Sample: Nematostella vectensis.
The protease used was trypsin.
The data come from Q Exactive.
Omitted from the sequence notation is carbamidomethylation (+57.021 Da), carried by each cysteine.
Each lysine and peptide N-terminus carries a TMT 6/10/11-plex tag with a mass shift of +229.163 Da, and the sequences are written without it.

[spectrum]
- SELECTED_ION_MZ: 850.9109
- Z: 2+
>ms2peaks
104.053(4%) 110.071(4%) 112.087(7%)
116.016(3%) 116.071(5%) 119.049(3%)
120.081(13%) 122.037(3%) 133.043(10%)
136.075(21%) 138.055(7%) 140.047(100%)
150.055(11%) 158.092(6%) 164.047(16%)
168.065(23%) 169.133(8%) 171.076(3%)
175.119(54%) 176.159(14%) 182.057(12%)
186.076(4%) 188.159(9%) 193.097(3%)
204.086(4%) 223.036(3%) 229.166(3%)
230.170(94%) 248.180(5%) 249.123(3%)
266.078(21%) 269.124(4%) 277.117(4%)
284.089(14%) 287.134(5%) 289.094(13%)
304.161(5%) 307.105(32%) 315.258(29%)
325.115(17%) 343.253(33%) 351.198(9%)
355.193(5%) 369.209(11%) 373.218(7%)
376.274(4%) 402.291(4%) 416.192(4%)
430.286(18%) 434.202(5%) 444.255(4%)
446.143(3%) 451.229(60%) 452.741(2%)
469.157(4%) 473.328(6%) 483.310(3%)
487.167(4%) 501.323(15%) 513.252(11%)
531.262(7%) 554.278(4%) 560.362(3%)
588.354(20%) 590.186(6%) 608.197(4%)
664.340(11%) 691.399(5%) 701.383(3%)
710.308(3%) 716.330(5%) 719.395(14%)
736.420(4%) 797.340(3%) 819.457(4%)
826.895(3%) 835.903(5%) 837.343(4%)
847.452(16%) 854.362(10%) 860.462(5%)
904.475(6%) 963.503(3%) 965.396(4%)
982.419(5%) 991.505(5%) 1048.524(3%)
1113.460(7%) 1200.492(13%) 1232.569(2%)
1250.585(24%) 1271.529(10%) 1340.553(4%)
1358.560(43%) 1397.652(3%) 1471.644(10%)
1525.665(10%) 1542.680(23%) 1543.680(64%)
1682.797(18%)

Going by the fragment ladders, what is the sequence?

For precursor m/z 850.9109 and charge 2+: neutral mass 1699.807 Da.

y series | from C-terminus | start H2O + H+ (19.018):
y1 175.119: +156.101 = R
y2 304.161: +129.042 = E
y3 451.229: +147.068 = F
y? 710.308: +259.079 = an unassigned stretch
y? 797.340: +87.032 = S
y? 854.362: +57.022 = G
y? 982.419: +128.057 = Q
y? 1113.460: +131.041 = M
y? 1200.492: +87.032 = S
y? 1271.529: +71.037 = A
y? 1358.560: +87.031 = S
Last y ion to MH+: 342.25 = L/I with the terminal +229.16

b series from the N-terminal end, starting value H+ (1.007):
b1 343.253: +342.246 = L/I with the terminal +229.16
b2 430.286: +87.033 = S
b3 501.323: +71.037 = A
b4 588.354: +87.031 = S
b5 719.395: +131.041 = M
b6 847.452: +128.057 = Q
b7 904.475: +57.023 = G
b8 991.505: +87.030 = S
b9 1048.524: +57.019 = G
b11 1250.585: +202.061 = a gap that may be A + M, or D + S (this step gives no order)
b12 1397.652: +147.067 = F
Last b ion to whole peptide (MH+, less water): 285.15 = a gap that may be E + R, or V + W (this step gives no order)

Together the steps give LSASMQGSG<202.061>FER, with each open stretch written as its mass. L is written for L/I.

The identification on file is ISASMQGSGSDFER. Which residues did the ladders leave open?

202.061 Da is SD, whose residues add up to 202.059.
The whole peptide comes to 1699.804 Da, against 1699.807 measured.

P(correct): 99%
Explained peaks: tag ion = 230.170; y3 = 451.229; y1 = 175.119; y13 = 1358.560; b1 = 343.253; a1 = 315.258; b11 = 1250.585; b4 = 588.354; b2 = 430.286; b6 = 847.452; b3 = 501.323; b5 = 719.395; y11 = 1200.492; imm F = 120.081; y12 = 1271.529; y8 = 854.362; imm R-NH3 = 112.087; y10 = 1113.460; b7 = 904.475; y1-NH3 = 158.092; a3 = 473.328; b8 = 991.505; y9 = 982.419; y2-NH3 = 287.134; y2 = 304.161; y3-NH3 = 434.202; a5 = 691.399; a2 = 402.291; y8-NH3 = 837.343; y9-NH3 = 965.396; imm M = 104.053; y13-H2O = 1340.553; a6 = 819.457; b5-H2O = 701.383; y6 = 710.308; a4 = 560.362; b12 = 1397.652; b9 = 1048.524; y7 = 797.340; b3-H2O = 483.310; b11-H2O = 1232.569